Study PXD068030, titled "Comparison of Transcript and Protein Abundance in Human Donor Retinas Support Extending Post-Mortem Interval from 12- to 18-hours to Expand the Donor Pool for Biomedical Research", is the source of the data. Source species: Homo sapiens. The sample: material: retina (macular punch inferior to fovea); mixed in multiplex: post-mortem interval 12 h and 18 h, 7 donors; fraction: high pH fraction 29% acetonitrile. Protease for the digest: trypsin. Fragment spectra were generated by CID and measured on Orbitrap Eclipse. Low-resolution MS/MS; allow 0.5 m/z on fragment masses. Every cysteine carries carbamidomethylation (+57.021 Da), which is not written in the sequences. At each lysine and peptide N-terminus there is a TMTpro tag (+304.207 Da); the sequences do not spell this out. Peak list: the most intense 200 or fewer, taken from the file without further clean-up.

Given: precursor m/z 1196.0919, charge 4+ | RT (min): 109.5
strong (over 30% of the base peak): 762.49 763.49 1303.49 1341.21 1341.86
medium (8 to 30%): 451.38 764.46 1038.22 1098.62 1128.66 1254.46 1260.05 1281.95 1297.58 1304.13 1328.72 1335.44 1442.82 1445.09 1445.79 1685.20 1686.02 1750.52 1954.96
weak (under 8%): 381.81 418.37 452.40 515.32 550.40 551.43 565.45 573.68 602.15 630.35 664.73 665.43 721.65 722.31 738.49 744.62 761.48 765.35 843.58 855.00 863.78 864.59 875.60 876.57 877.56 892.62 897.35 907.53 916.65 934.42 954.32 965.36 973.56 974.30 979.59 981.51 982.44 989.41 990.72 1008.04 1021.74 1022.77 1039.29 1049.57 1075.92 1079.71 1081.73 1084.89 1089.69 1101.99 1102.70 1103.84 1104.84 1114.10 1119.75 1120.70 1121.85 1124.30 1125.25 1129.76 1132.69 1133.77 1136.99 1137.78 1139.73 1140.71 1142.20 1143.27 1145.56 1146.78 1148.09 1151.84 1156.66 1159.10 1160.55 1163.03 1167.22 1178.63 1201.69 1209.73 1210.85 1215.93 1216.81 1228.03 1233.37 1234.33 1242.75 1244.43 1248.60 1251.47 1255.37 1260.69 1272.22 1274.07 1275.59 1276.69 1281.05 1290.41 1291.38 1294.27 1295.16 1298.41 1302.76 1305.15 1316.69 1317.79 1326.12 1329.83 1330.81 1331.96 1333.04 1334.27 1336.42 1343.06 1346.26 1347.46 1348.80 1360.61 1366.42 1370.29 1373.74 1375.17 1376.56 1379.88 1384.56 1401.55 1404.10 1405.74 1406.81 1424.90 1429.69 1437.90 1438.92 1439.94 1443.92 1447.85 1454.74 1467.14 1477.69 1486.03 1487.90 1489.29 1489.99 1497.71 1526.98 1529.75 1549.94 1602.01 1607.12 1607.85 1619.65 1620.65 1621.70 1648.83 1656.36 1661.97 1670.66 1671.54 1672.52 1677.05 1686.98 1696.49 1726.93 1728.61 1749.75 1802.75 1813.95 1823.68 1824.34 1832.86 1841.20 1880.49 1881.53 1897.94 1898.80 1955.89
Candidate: IPDPSTWNLNPDASYVYYCANETVHGVEFDFIPDVK (0.90)
Modifications: only the fixed ones
Intensity explained: 22%
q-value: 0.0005
Species: Homo sapiens
Precursor neutral mass: 4780.338 Da
Matched peaks:
ion	m/z
b1	418.37
y1	451.38
y1 M+1	452.40
b2	515.32
y2	550.40
y2 M+1	551.43
b3	630.35
y3	665.43
y4	762.49
y4 M+1	763.49
y5	875.60
y5 M+1	876.57
y6	1022.77
b16(2+)	1038.22
y7	1137.78
b9	1328.72
b9 M+1	1329.83
b10	1442.82
b10 M+1	1443.92
b27(2+)	1685.20